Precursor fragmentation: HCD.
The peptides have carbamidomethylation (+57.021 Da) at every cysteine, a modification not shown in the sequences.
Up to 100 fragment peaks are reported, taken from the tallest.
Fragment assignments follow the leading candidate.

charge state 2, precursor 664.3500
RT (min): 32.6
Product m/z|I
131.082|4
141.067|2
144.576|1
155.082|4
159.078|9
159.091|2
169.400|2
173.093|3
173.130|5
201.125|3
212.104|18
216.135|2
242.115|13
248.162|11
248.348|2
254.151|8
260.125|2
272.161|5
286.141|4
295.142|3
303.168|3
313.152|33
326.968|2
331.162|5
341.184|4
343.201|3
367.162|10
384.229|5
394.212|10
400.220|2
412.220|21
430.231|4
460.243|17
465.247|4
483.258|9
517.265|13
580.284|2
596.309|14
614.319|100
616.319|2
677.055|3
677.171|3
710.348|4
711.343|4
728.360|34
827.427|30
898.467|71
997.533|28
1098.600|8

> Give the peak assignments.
{"y2 +TK": 248.16, "y4 +PD": 460.24, "y5 +G": 517.27, "y6 +P": 614.32, "y7 +N": 728.36, "y8 +V": 827.43, "y9 +A": 898.47, "y10 +V": 997.53, "b2 +AS": 159.08, "b4 +AT": 331.16, "b5 +V": 430.23, "y6-H2O": 596.31, "y7-H2O": 710.35, "b2-H2O": 141.07, "b3-H2O": 212.10, "b4-H2O": 313.15, "b5-H2O": 412.22, "b6-H2O": 483.26, "a2": 131.08, "a4": 303.17, "internal PG": 155.08, "internal AT": 173.09, "internal TV-CO": 173.13, "internal TV": 201.13, "internal SAT-H2O": 242.12, "internal ATV-H2O": 254.15, "internal SAT": 260.13, "internal ATV": 272.16, "internal ATVA": 343.20, "internal PGPD": 367.16, "internal VAVN": 384.23}

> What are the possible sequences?
ASATVAVNPGPDTK
Estimated probability: 99%

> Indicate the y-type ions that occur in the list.
y2, y4, y5, y6, y7, y8, y9 and y10.